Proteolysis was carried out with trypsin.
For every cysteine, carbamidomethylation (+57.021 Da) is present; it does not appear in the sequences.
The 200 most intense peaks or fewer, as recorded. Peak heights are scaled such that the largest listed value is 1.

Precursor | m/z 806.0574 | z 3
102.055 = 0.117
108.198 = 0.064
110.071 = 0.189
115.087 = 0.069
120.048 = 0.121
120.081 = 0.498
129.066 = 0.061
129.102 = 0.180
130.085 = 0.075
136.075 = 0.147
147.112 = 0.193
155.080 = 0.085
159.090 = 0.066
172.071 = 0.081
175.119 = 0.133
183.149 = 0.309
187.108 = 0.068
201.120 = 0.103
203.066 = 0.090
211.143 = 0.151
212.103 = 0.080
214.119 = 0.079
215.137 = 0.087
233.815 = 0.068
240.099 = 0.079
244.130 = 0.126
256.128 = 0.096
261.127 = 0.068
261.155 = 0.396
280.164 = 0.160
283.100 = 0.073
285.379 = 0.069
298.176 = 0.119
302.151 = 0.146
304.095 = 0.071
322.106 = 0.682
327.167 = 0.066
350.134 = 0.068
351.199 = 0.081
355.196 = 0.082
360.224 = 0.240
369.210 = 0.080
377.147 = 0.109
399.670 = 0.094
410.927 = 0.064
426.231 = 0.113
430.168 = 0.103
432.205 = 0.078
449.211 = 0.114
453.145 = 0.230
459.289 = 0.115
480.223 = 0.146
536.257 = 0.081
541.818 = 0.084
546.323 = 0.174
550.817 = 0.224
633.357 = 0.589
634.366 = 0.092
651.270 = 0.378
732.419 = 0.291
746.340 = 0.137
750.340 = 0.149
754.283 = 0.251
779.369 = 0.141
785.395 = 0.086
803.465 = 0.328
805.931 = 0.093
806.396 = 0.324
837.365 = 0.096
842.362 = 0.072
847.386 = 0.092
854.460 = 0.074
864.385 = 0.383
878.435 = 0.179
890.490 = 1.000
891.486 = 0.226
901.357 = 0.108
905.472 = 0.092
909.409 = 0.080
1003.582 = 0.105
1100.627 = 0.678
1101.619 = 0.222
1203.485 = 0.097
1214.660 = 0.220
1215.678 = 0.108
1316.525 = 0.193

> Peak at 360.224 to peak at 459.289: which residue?
The residue matching the gap of 99.065 is valine (V), residue mass 99.068.

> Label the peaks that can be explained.
mz,ion
147.112,y1
261.155,y2
360.224,y3
459.289,y4
546.323,y5
633.357,y6
732.419,y7
803.465,y8
890.490,y9
1003.582,y10
1100.627,y11
550.817,y11^2
1214.660,y12
905.472,y17^2
322.106,b3
453.145,b4
754.283,b7
901.357,b8
1316.525,b12
129.102,y1-H2O
130.085,y1-NH3
244.130,y2-NH3
541.818,y11-H2O^2
304.095,b3-H2O
837.365,b8-CH4SO
155.080,internal-PG
183.149,internal-PL-CO
187.108,internal-VS
201.120,internal-LS
203.066,internal-SD
211.143,internal-PL
212.103,internal-NP
214.119,internal-VN
280.164,internal-PLS-H2O
298.176,internal-PLS
302.151,internal-PGF
350.134,internal-FSD
369.210,internal-PLSA
449.211,internal-PGFF
651.270,internal-PGFFSD
120.081,imm F
634.366,y6 M+1
891.486,y9 M+1
1101.619,y11 M+1
1215.678,y12 M+1

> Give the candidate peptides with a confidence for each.
SSM(ox)MPGFFSDVNPLSAVSSVVNK
Match confidence: near certain, 98%
Alternative assignments: none

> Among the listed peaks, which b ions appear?
b3, b4, b7, b8 and b12.

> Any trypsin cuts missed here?
Count: 0.

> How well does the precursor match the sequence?
Computed m/z 806.0556, giving +2.2 ppm error.

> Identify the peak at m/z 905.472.
The peak at m/z 905.472 comes from y17^2, that is, the last 17 residues (FFSDVNPLSAVSSVVNK), charge 2+.